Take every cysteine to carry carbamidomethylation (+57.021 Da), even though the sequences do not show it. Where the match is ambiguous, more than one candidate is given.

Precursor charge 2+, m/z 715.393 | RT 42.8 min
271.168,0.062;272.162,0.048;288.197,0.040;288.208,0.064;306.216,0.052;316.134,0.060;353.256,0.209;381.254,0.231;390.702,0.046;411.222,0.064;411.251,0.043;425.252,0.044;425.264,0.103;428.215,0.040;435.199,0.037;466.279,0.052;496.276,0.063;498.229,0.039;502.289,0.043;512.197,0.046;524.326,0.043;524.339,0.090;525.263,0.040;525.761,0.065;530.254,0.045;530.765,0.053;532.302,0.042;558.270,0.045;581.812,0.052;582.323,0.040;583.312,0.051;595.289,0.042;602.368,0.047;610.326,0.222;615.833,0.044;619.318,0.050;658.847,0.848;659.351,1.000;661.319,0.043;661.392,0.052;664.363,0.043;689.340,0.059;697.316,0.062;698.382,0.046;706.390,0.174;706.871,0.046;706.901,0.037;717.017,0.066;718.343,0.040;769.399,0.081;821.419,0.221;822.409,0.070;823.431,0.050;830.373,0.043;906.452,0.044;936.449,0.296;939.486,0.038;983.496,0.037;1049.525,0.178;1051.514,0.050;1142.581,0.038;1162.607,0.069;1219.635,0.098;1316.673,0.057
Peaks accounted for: {"y2 +LR": 288.208, "y3 +H": 425.264, "y4 +V": 524.326, "y5 +H": 661.392, "y6 +C": 821.419, "y7 +D": 936.449, "y8 +I": 1049.525, "y8++": 525.263, "y9 +L": 1162.607, "y9++": 581.812, "y10 +G": 1219.635, "y10++": 610.326, "y11 +P": 1316.673, "y11++": 658.847, "b4": 381.254, "b7 +IDC": 769.399, "b8 +H": 906.452, "b10 +VH": 1142.581, "b11-H2O++": 619.318, "a4": 353.256, "p-H2O++": 706.390, "p-NH3++": 706.871, "PGLID internal": 496.276, "DCHV internal": 512.197, "y11++ isotope": 659.351}
Possible identities: {"LPGLIDCHVHLR": "99%"}
PTMs: only the fixed ones; Molecular formula: C63H104N20O16S; Calculated monoisotopic mass: 1428.7660 Da; Bond coverage: 10 of 11; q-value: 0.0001

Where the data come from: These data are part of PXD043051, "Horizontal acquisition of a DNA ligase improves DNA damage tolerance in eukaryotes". Source organism: Adineta vaga. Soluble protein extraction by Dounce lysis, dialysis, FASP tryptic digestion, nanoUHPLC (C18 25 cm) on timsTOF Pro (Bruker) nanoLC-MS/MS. Sample details: material: whole animal soluble protein extract. The digesting enzyme was trypsin. Recorded on timsTOF Pro.